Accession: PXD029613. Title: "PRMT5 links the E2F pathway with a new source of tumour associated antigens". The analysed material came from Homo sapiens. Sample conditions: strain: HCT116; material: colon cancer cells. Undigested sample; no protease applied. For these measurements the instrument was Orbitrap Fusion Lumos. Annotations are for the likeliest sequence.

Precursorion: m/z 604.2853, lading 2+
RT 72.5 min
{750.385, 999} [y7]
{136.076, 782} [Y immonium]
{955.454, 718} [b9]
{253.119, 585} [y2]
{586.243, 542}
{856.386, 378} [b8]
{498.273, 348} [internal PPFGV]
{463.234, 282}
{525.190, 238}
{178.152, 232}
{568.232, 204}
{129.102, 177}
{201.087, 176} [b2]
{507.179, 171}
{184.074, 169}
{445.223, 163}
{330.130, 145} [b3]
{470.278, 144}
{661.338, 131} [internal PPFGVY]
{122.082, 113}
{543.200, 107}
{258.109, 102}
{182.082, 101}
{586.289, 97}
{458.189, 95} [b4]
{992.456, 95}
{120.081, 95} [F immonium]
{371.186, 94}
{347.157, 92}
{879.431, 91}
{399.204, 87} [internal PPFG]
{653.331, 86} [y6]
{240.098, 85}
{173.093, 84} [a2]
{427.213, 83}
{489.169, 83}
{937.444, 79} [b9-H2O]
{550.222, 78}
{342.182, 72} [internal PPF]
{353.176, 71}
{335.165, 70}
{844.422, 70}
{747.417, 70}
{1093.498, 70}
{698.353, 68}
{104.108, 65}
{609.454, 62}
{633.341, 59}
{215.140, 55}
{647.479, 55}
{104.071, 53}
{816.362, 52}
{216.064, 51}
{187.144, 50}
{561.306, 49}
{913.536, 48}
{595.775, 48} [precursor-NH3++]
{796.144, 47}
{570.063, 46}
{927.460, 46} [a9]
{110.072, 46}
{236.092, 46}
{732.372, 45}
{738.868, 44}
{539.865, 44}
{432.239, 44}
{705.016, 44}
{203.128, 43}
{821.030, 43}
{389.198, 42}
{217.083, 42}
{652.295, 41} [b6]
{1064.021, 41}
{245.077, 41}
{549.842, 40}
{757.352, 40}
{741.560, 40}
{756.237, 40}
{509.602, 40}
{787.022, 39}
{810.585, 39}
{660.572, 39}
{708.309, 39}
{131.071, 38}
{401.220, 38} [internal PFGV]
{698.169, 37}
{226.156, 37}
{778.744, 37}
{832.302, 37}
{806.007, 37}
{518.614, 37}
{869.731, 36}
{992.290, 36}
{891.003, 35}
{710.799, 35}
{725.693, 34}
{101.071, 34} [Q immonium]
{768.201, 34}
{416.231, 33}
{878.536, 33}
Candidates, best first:
1) AEEQPPFGVYA 99%
Formula: C56H78N12O18 | Precursor mass error: +0.3 ppm | Share of listed intensity explained: 45% | Backbone bonds with an ion: 7 of 10 | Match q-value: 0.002 | Taxon: Homo sapiens | Observed mass: 1206.556 Da